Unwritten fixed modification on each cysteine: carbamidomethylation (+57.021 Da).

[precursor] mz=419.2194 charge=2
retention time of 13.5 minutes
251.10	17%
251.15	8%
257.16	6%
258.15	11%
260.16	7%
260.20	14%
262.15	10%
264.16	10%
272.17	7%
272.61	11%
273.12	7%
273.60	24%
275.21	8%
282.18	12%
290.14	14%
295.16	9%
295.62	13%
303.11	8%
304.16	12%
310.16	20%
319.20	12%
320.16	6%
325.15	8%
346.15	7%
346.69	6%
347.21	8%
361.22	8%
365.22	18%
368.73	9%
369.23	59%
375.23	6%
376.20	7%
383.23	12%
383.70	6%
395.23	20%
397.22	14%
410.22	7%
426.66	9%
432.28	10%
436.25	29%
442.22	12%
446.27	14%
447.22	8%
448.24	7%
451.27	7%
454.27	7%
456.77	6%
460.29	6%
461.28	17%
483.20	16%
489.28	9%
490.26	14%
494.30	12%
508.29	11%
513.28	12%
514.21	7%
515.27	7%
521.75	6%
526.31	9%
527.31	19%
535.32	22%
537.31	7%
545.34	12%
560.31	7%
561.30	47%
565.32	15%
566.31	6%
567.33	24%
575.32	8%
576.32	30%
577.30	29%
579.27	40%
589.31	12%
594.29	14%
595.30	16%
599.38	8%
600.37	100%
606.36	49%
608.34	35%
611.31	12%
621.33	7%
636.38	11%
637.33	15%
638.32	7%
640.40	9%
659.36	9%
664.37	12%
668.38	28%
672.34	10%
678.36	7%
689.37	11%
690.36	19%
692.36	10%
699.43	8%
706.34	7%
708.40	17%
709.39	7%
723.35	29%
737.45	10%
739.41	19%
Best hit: ACAVAFAK
Probability: 90%
Could also be: none in contention
Mods: only the fixed ones
Precursor error: +3.3 ppm
Intensity explained: 10%
Cleavages seen: 5 of 7
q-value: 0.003
Stretches of unproven order: F6-K8
Matched peaks: 303.11 [b3] | 347.21 [y3-H2O] | 365.22 [y3] | 383.70 [y7++] | 410.22 [precursor-H2O++] | 436.25 [y4] | 535.32 [y5] | 606.36 [y6]

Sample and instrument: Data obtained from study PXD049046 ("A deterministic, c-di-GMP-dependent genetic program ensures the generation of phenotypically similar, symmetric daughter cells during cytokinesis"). Organism: Myxococcus xanthus. Conditions of this sample: material: cells; treatment: biotin 100 µM and cephalexin 35 µg/ml; time: 4 h; medium: 1% CTT liquid medium; extract: streptavidin enrichment of biotinylated proteins, on-bead tryptic digest. Cleaved with trypsin. The spectra come from Orbitrap Exploris 480, and fragmentation was by HCD.